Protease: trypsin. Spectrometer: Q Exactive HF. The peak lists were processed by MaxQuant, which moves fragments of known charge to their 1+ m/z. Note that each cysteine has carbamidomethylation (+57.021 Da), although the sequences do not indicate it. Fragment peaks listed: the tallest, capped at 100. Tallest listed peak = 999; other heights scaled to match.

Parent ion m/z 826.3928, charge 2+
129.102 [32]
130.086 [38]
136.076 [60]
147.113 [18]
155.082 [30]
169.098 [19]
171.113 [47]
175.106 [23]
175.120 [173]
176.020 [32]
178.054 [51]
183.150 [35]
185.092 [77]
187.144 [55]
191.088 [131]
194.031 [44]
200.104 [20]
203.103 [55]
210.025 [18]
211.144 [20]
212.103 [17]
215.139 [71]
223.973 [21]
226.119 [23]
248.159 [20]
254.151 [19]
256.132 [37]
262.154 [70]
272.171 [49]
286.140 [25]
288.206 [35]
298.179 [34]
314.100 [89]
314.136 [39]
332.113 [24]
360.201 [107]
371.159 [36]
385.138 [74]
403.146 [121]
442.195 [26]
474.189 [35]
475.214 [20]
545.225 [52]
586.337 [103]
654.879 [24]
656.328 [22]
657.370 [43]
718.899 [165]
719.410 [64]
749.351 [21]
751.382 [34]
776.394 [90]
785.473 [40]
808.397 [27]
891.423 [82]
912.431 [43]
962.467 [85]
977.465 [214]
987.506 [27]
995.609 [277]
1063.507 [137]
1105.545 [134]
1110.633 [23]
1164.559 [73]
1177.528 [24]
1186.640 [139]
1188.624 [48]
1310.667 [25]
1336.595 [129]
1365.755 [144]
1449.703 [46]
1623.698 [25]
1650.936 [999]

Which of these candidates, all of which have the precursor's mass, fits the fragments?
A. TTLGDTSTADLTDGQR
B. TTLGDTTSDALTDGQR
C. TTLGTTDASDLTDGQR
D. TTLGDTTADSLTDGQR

Select D (TTLGDTTADSLTDGQR).

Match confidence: 99%
Explained peaks: a2 (175.106), y1 (175.120), b2-H2O (185.092), b2 (203.103), LGD internal (286.140), b3-H2O (298.179), y3 (360.201), y7 (776.394), y8 (891.423), y9 (962.467), y10 (1063.507), y11 (1164.559), y13 (1336.595), y14 (1449.703)